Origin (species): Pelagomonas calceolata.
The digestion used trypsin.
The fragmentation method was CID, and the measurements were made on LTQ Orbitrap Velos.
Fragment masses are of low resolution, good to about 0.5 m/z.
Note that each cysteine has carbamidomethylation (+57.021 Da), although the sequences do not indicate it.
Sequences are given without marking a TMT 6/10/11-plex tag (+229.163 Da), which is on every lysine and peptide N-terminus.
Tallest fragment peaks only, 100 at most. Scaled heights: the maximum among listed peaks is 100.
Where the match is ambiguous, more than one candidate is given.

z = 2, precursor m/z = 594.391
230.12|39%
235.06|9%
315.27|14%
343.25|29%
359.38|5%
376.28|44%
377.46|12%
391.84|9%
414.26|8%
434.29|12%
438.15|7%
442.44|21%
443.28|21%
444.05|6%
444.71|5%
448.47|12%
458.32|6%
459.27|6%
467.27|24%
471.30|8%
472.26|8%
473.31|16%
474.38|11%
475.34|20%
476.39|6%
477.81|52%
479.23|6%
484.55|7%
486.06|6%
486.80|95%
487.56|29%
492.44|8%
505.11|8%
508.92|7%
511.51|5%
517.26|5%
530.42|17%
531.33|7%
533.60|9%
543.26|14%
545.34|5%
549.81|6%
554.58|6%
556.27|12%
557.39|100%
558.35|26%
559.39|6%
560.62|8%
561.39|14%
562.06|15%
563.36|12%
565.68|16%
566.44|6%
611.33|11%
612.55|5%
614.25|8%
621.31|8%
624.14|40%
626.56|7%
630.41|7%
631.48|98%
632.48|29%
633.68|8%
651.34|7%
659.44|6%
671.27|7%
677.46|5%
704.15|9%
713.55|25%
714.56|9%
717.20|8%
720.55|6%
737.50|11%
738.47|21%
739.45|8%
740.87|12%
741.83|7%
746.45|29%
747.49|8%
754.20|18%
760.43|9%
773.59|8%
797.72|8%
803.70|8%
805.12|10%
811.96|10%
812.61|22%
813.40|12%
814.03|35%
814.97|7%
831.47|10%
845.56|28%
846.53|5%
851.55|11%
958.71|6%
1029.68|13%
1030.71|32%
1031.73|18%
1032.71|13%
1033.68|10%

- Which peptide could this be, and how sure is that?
  LVDGVVK
Confidence: 98%

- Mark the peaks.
    315.27 a1
  343.25 b1
  359.38 y1-NH3
  376.28 y1
  377.46 y1 isotope
  442.44 b2
  458.32 y2-NH3
  475.34 y2
  476.39 y2 isotope
  557.39 b3
  558.35 b3 isotope
  631.48 y4
  632.48 y4 isotope
  713.55 b5
  714.56 b5 isotope
  746.45 y5
  747.49 y5 isotope
  812.61 b6
  845.56 y6
  846.53 y6 isotope

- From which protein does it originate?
  Peptidase S74 domain-containing protein (PECAL_3P26060, A0A8J2SS31), residues 522 to 528; the same sequence is also encoded elsewhere (other genes: 2).